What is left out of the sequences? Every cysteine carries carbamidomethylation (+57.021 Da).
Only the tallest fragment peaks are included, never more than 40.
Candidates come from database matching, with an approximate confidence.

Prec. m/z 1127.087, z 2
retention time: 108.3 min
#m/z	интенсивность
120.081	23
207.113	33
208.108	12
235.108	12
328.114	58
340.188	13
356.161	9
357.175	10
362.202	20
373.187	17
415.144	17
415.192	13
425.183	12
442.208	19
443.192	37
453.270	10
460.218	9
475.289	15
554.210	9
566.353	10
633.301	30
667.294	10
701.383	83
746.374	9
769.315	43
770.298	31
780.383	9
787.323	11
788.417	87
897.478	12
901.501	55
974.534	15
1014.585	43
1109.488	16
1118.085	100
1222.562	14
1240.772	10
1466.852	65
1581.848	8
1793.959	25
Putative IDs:
1. QPFSPDDPELLILSPELNTK [99%]
Mods: none | Formula: C102H161N23O34 | Bonds covered: 10 of 19 | Observed mass: 2252.159 Da | Stretches of unproven order: Q1-F3, P5-D7, P8-E9, P15-E16, N18-K20
Marked peaks:
| m/z | ion |
|---|---|
| 120.081 | immonium F |
| 207.113 | int FS-CO |
| 208.108 | b2-H2O |
| 235.108 | int FS |
| 328.114 | int PDD |
| 340.188 | int PEL |
| 356.161 | b3-NH3 |
| 357.175 | int ELN |
| 362.202 | y3 |
| 373.187 | b3 |
| 415.144 | int SPDD |
| 442.208 | b4-H2O |
| 443.192 | b4-NH3 |
| 453.270 | int PELL |
| 460.218 | b4 |
| 475.289 | y4 |
| 554.210 | int PDDPE |
| 566.353 | int PELLI |
| 667.294 | int PDDPEL |
| 701.383 | y6 |
| 769.315 | b7-H2O |
| 770.298 | b7-NH3 |
| 787.323 | b7 |
| 788.417 | y7 |
| 897.478 | y16++ |
| 901.501 | y8 |
| 1014.585 | y9 |
| 1109.488 | b10-NH3 |
| 1118.085 | parent-H2O++ |
| 1222.562 | b11-NH3 |
| 1240.772 | y11 |
| 1466.852 | y13 |
| 1793.959 | y16 |

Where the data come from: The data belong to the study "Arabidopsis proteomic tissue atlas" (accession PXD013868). Organism of origin: Arabidopsis thaliana. Sample conditions: strain: Columbia-0; genotype: wild type. Digestion: trypsin. How were the spectra acquired? On Q Exactive HF, using HCD.